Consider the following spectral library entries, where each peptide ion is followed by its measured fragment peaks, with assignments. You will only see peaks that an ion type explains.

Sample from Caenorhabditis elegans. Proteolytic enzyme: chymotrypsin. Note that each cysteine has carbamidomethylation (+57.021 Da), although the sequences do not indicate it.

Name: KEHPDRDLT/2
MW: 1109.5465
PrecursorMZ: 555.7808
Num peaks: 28
110.07 17 immonium H
120.07 2 y1
239.11 2 int. EH-CO
240.13 10 b2-H2O
249.10 7 int. EH-H2O
258.15 6 b2
267.11 9 int. EH
367.21 4 a3
369.19 2 int. PDR
377.19 14 b3-H2O
395.21 16 b3
484.22 7 int. PDRD
504.28 12 y4
597.30 4 int. PDRDL
602.28 2 y5-NH3
607.29 1 b5
619.31 5 y5
698.35 3 y6-H2O
716.36 100 y6
835.41 8 y7-H2O
853.42 52 y7
861.39 4 b7-NH3
878.41 10 b7
963.50 5 a8
964.45 3 y8-H2O
973.49 1 b8-H2O
982.46 9 y8
991.50 5 b8
Assignment confidence: 0.99

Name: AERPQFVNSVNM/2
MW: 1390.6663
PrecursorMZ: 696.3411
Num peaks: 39
150.06 15 y1
159.11 8 int. SV-CO
169.10 4 int. SV-H2O
174.09 4 int. NS-CO
184.07 9 int. NS-H2O
187.11 7 int. SV
201.09 3 b2
202.08 16 int. NS
214.12 7 int. VN
226.12 8 int. PQ
246.09 7 y2-H2O
247.07 39 y2-NH3
264.10 38 y2
276.13 6 int. QF
283.14 9 int. VNS-H2O
301.15 6 int. VNS
357.19 20 b3
365.19 5 b6^2
373.19 5 int. PQF
406.21 2 b7-NH3^2
554.31 4 a5
582.30 19 b5
586.30 3 int. PQFVN
701.37 19 a6
712.34 5 b6-NH3
729.37 42 b6
800.44 38 a7
811.41 6 b7-NH3
828.44 66 b7
914.49 9 a8
925.45 3 b8-NH3
942.48 40 b8
1001.52 40 a9
1011.50 52 b9-H2O
1029.51 68 b9
1100.59 100 a10
1128.58 33 b10
1214.63 3 a11
1242.62 6 b11
Assignment confidence: 0.99